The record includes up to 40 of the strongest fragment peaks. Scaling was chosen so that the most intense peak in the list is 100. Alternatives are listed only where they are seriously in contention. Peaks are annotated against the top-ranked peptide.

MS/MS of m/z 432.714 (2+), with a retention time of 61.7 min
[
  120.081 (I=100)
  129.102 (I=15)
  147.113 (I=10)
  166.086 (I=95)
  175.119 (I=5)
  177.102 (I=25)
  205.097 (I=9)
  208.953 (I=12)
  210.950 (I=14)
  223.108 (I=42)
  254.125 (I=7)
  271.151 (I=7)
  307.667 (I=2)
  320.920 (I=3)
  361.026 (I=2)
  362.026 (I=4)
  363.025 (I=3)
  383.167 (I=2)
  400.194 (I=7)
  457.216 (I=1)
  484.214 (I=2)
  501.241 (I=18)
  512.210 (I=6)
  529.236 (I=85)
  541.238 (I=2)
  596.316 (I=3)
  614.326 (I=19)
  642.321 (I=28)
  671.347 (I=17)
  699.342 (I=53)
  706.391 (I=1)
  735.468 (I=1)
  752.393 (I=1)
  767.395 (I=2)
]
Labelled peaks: 166.086 y1 | 223.108 y2 | 271.151 b2 | 400.194 b3 | 529.236 b4 | 642.321 b5 | 699.342 b6 | 205.097 y2-H2O | 254.125 b2-NH3 | 383.167 b3-NH3 | 512.210 b4-NH3 | 501.241 a4 | 614.326 a5 | 671.347 a6 | 120.081 Imm-F
Peptide: NREELGF
Match confidence: firm
Modified residues: none
Elemental formula: C37H57N11O13
Theoretical neutral mass: 863.4137 Da
Matched intensity: 82%
Bonds covered: 5 of 6
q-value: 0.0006
Protein: Poly [ADP-ribose] polymerase 1 (PARP1, P09874)
Organism: Homo sapiens
Stretches of unproven order: N1-R2

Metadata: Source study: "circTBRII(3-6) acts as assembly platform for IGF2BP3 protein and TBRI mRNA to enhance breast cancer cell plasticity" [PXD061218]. The analysed material came from Homo sapiens. Conditions of this sample: strain: MDA-MB-231; material: cell lysate; extract: RNA pull-down with biotinylated antisense probe, on-bead tryptic digest. Digestion protease: trypsin. Acquired on Orbitrap Exploris 480 with HCD.